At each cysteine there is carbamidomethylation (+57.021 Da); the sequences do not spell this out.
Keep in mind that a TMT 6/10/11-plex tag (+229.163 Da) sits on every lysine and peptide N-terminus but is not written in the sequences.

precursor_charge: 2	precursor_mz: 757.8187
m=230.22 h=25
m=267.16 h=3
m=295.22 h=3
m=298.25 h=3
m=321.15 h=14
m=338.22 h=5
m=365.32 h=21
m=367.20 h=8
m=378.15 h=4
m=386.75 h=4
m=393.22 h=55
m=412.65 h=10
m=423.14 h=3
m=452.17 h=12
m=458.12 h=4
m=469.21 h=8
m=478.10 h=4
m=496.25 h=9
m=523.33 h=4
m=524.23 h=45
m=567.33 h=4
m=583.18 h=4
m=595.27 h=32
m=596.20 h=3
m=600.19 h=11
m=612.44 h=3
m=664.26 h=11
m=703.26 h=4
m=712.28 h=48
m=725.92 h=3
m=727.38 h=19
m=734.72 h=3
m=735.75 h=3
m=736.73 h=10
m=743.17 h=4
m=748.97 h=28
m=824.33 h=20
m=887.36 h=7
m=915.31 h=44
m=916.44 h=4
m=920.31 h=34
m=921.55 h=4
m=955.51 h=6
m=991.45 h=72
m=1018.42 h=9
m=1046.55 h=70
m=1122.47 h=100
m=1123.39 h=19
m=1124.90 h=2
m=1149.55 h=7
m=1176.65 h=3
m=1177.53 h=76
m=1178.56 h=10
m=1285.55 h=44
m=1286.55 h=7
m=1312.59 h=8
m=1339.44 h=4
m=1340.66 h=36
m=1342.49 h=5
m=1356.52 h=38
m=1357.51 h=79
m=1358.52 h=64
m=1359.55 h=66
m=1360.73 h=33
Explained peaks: 1122.47 is y8, 1177.53 is b7, 991.45 is y7, 1046.55 is b6, 393.22 is b1, 524.23 is b2, 915.31 is b5, 1340.66 is b8, 920.31 is y6, 595.27 is b3, 748.97 is precursor-H2O 2+, 365.32 is a1, 1123.39 is y8 M+1, 727.38 is a4, 321.15 is y2-NH3, 452.17 is y3-NH3, 600.19 is y4, 1178.56 is b7 M+1, 496.25 is a2 or y7 2+, 1018.42 is a6, 1312.59 is a8, 469.21 is y3, 887.36 is a5, 1149.55 is a7, 338.22 is y2, 743.17 is y5-NH3, 583.18 is y4-NH3, 916.44 is b5 M+1, 567.33 is a3, 596.20 is b3 M+1
Candidate: YMACCMMYR, almost certain, 99%
Elemental formula: C60[13C]4H100N15[15N]O16S5 | Theoretical neutral mass: 1513.6211 Da | Mass error: +1.1 ppm | Backbone bonds with an ion: 7 of 8 | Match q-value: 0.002 | From protein: Tubulin alpha chain (PAPYR_3322, A0ABQ8UMB2) | Location: 312-320 | Species: Paratrimastix pyriformis | Measured neutral mass: 1513.623 Da

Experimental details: Species of origin: Paratrimastix pyriformis. The digest was prepared with trypsin. Acquisition: CID on Orbitrap Fusion. Fragment tolerance: 0.5 m/z.